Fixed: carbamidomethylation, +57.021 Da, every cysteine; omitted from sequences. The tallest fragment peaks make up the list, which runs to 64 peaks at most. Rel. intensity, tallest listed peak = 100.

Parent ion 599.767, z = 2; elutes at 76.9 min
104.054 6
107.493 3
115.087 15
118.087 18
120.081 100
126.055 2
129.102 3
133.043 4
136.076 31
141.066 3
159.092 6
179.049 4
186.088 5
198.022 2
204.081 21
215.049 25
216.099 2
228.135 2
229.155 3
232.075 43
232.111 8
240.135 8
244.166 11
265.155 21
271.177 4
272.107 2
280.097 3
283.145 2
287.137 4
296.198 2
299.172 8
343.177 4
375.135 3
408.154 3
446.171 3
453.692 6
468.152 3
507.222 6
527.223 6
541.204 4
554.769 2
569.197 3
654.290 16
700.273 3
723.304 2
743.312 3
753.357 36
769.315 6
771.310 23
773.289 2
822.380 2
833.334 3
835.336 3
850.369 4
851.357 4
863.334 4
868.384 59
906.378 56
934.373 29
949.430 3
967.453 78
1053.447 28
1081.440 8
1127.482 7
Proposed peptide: no peptide assigned

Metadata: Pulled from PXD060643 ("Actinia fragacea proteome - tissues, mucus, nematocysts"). organism=Actinia fragacea. Sample details: extract: SDT buffer protein extract, trypsin digest. The sample was digested using trypsin. Note that the data were acquired on Q Exactive HF with HCD fragmentation.